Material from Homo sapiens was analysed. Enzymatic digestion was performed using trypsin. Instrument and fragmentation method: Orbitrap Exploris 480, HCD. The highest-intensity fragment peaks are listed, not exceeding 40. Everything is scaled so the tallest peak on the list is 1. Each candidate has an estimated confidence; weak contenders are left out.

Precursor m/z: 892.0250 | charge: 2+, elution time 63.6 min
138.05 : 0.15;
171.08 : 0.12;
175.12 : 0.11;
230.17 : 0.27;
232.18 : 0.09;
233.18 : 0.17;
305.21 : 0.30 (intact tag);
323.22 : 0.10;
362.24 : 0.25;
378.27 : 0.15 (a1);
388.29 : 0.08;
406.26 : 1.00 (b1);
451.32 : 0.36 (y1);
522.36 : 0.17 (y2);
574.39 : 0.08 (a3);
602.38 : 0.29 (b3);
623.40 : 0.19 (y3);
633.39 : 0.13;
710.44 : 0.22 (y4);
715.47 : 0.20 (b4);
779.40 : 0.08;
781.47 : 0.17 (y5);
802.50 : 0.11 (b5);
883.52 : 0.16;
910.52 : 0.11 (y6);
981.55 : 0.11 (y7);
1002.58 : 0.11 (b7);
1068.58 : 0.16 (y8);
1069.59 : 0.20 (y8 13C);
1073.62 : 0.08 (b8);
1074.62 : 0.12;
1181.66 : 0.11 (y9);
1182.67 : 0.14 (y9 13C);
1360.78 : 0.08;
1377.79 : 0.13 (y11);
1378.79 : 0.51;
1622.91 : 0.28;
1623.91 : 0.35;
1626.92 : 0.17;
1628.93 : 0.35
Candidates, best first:
1. (tmtpro)-TPVLSAEASTAK(tmtpro) (99%)
Modifications: a TMTpro tag on the N-terminus and a TMTpro tag on K12 | Formula: C66[13C]14H137N15[15N]4O25 | Calculated mass: 1782.0384 Da | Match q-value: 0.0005 | Source protein: Tenascin (TNC, P24821) | Taxon: Homo sapiens | Measured neutral mass: 1782.035 Da